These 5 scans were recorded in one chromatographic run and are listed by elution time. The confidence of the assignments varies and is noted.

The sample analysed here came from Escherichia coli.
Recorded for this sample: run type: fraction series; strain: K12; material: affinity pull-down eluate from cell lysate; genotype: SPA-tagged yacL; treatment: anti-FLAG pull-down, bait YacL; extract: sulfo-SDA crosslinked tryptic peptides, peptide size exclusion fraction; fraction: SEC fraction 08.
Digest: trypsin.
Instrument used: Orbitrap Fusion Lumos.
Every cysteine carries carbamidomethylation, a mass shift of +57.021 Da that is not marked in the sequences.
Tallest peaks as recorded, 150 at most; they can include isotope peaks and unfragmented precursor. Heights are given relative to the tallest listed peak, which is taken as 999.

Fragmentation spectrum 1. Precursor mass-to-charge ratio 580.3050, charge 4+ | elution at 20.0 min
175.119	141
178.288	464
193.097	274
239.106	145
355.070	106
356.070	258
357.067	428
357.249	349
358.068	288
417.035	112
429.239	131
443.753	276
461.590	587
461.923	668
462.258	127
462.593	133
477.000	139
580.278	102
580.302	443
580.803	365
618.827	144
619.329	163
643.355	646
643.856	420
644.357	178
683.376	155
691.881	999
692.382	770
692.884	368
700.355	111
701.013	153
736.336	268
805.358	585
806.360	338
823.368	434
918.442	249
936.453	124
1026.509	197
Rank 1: NLQHGDASIPPATQSHGHLPIK 60%
Marked peaks: 357.249 -> y_3+; 643.355 -> y_12++; 429.239 -> y_12+++; 691.881 -> y_13++; 461.590 -> y_13+++; 736.336 -> b_7+; 823.368 -> b_8+; 936.453 -> b_9+; 805.358 -> b_8-H2O+; 918.442 -> b_9-H2O+; 580.302 -> p++++; 461.923 -> y_13+++ M+1; 462.258 -> y_13+++ M+2; 462.593 -> y_13+++ M+3; 643.856 -> y_12++ M+1; 644.357 -> y_12++ M+2; 692.382 -> y_13++ M+1; 692.884 -> y_13++ M+2; 806.360 -> b_8-H2O+ M+1

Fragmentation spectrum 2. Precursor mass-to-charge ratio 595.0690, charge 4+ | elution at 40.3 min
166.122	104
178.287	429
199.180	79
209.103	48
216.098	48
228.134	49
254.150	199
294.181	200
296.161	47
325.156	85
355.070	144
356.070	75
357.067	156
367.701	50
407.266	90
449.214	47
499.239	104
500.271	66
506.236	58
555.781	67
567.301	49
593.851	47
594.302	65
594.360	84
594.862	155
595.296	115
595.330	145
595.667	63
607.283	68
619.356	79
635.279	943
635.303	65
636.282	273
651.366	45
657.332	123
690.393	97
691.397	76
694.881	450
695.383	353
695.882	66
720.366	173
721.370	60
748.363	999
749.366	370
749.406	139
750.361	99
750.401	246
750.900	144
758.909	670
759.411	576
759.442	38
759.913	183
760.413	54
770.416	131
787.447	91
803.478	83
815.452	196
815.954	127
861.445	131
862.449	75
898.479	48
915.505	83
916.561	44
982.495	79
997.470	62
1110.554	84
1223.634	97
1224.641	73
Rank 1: RYEGEIIQSDRPGENILLFK 90%
Marked peaks: 294.181 -> y_2+; 407.266 -> y_3+; 651.366 -> y_11++; 694.881 -> y_12++; 758.909 -> y_13++; 815.452 -> y_14++; 449.214 -> b_3+; 506.236 -> b_4+; 635.279 -> b_5+; 748.363 -> b_6+; 861.445 -> b_7+; 750.401 -> y_13-NH3++; 607.283 -> a_5+; 720.366 -> a_6+; 216.098 -> int(QS); 228.134 -> int(NI); 636.282 -> b_5+ M+1; 695.383 -> y_12++ M+1; 695.882 -> y_12++ M+2; 721.370 -> a_6+ M+1; 749.366 -> b_6+ M+1; 750.900 -> y_13-NH3++ M+1; 759.411 -> y_13++ M+1; 759.913 -> y_13++ M+2; 760.413 -> y_13++ M+3; 815.954 -> y_14++ M+1; 862.449 -> b_7+ M+1

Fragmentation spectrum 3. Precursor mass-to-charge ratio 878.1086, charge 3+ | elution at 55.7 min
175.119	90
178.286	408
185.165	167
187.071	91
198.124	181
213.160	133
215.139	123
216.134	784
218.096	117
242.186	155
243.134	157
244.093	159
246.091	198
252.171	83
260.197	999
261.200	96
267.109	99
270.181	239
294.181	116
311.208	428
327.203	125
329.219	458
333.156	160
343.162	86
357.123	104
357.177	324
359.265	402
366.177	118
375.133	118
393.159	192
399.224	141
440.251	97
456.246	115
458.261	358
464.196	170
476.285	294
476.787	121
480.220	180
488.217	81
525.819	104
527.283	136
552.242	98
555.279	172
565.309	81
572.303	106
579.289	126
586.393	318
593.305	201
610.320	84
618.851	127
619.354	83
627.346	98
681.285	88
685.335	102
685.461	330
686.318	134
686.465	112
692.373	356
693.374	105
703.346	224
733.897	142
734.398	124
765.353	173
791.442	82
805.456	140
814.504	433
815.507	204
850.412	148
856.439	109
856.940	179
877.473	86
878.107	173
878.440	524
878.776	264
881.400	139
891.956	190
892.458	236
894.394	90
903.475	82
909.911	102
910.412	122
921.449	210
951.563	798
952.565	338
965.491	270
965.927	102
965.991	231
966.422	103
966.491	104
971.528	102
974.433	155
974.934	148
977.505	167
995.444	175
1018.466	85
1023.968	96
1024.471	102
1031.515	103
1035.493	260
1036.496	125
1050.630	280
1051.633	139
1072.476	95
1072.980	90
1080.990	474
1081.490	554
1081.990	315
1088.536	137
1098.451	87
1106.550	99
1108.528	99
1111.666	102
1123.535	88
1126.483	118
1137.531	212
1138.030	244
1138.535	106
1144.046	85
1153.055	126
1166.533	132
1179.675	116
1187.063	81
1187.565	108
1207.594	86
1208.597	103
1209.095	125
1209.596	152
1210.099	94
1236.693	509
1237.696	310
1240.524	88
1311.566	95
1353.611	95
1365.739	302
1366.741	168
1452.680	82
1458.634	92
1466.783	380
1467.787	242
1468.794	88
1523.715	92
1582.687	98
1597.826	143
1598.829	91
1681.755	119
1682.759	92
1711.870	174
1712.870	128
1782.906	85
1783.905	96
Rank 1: SKLENMFANMTEGEVHEVNIVLK 99%
Marked peaks: 260.197 -> y_2+; 359.265 -> y_3+; 586.393 -> y_5+; 685.461 -> y_6+; 814.504 -> y_7+; 951.563 -> y_8+; 476.285 -> y_8++; 1050.630 -> y_9+; 525.819 -> y_9++; 1179.675 -> y_10+; 1236.693 -> y_11+; 618.851 -> y_11++; 1365.739 -> y_12+; 1466.783 -> y_13+; 733.897 -> y_13++; 1597.826 -> y_14+; 1711.870 -> y_15+; 856.439 -> y_15++; 1782.906 -> y_16+; 891.956 -> y_16++; 965.491 -> y_17++; 216.134 -> b_2+; 329.219 -> b_3+; 458.261 -> b_4+; 572.303 -> b_5+; 703.346 -> b_6+; 850.412 -> b_7+; 921.449 -> b_8+; 1035.493 -> b_9+; 1166.533 -> b_10+; 1582.687 -> b_14+; 1681.755 -> b_15+; 909.911 -> b_16++; 974.433 -> b_17++; 1023.968 -> b_18++; 1080.990 -> b_19++; 1137.531 -> b_20++; 1187.063 -> b_21++; 242.186 -> y_2-H2O+; 1144.046 -> y_20-NH3++; 198.124 -> b_2-H2O+; 311.208 -> b_3-H2O+; 440.251 -> b_4-H2O+; 555.279 -> b_5-NH3+; 685.335 -> b_6-H2O+; 686.318 -> b_6-NH3+; 1018.466 -> b_9-NH3+; 965.927 -> b_17-NH3++; 1072.476 -> b_19-NH3++; 1138.535 -> a_10+; 878.107 -> p+++; 185.165 -> int(IV-CO); 187.071 -> int(EG); 213.160 -> int(IV); 215.139 -> int(LE-CO); 218.096 -> int(NM-CO); 243.134 -> int(LE); 244.093 -> int(EN); 246.091 -> int(NM); 267.109 -> int(HE); 327.203 -> int(VNI); 333.156 -> int(FAN); 343.162 -> int(EVN); 357.123 -> int(ENM-H2O); 357.177 -> int(LEN); 366.177 -> int(EVH); 375.133 -> int(ENM); 393.159 -> int(NMF); 456.246 -> int(EVNI); 464.196 -> int(NMFA); 480.220 -> int(HEVN); 488.217 -> int(LENM); 261.200 -> y_2+ M+1; 476.787 -> y_8++ M+1; 619.354 -> y_11++ M+1; 686.465 -> y_6+ M+1; 734.398 -> y_13++ M+1; 815.507 -> y_7+ M+1; 856.940 -> y_15++ M+1; 878.440 -> p+++ M+1; 878.776 -> p+++ M+2; 892.458 -> y_16++ M+1; 910.412 -> b_16++ M+1; 952.565 -> y_8+ M+1; 965.991 -> y_17++ M+1; 966.422 -> b_17-NH3++ M+1; 966.491 -> y_17++ M+2; 974.934 -> b_17++ M+1; 1024.471 -> b_18++ M+1; 1036.496 -> b_9+ M+1; 1051.633 -> y_9+ M+1; 1072.980 -> b_19-NH3++ M+1; 1081.490 -> b_19++ M+1; 1081.990 -> b_19++ M+2; 1138.030 -> b_20++ M+1; 1187.565 -> b_21++ M+1; 1237.696 -> y_11+ M+1; 1366.741 -> y_12+ M+1; 1467.787 -> y_13+ M+1; 1468.794 -> y_13+ M+2; 1598.829 -> y_14+ M+1; 1682.759 -> b_15+ M+1; 1712.870 -> y_15+ M+1; 1783.905 -> y_16+ M+1

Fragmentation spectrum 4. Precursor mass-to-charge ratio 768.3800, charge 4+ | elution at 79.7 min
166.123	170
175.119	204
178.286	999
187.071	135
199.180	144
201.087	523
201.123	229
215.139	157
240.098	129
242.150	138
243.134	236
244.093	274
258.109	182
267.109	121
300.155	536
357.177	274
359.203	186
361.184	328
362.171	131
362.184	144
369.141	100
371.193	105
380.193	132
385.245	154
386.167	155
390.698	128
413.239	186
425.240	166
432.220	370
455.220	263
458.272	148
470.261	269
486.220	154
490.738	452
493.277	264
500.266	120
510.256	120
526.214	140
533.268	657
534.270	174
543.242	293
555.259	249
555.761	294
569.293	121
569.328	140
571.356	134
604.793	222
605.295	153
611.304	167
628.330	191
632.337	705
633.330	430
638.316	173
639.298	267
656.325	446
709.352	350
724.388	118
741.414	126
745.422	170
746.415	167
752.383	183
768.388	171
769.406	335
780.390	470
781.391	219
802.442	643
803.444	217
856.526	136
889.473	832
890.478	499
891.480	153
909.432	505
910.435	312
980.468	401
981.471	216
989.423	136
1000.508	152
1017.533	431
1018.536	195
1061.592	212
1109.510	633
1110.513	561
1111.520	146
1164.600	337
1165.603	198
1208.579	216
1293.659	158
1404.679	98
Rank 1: HEIISEAEAEVAEIQEQFQSGLVTAGER 99%
Marked peaks: 175.119 -> y_1+; 361.184 -> y_3+; 432.220 -> y_4+; 533.268 -> y_5+; 632.337 -> y_6+; 745.422 -> y_7+; 802.442 -> y_8+; 889.473 -> y_9+; 1017.533 -> y_10+; 1164.600 -> y_11+; 267.109 -> b_2+; 380.193 -> b_3+; 493.277 -> b_4+; 709.352 -> b_6+; 780.390 -> b_7+; 390.698 -> b_7++; 909.432 -> b_8+; 455.220 -> b_8++; 980.468 -> b_9+; 490.738 -> b_9++; 1109.510 -> b_10+; 555.259 -> b_10++; 1208.579 -> b_11+; 604.793 -> b_11++; 1000.508 -> y_10-NH3+; 500.266 -> y_10-H2O++; 638.316 -> y_12-NH3++; 1404.679 -> y_13-NH3+; 187.071 -> int(GE); 201.087 -> int(EA); 201.123 -> int(IS); 215.139 -> int(EI-CO); 240.098 -> int(QE-H2O); 242.150 -> int(IQ); 243.134 -> int(EI); 258.109 -> int(QE); 300.155 -> int(AEV); 371.193 -> int(EIQ); 385.245 -> int(LVTA); 386.167 -> int(QEQ); 413.239 -> int(VAEI); 362.184 -> y_3+ M+1; 534.270 -> y_5+ M+1; 555.761 -> b_10++ M+1; 605.295 -> b_11++ M+1; 781.391 -> b_7+ M+1; 803.444 -> y_8+ M+1; 890.478 -> y_9+ M+1; 891.480 -> y_9+ M+2; 910.435 -> b_8+ M+1; 981.471 -> b_9+ M+1; 1018.536 -> y_10+ M+1; 1110.513 -> b_10+ M+1; 1111.520 -> b_10+ M+2; 1165.603 -> y_11+ M+1

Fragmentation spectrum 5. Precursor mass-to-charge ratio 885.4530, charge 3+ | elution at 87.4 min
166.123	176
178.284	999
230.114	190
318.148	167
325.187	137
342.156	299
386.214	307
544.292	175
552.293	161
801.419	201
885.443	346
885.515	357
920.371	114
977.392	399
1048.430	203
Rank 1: M(ox)VAELQLPINVIGVLAGCENMPGGR 90%
Marked peaks: 386.214 -> y_4+; 920.371 -> y_8+; 977.392 -> y_9+; 1048.430 -> y_10+; 318.148 -> b_3+; 801.419 -> b_7+; 325.187 -> int(PIN)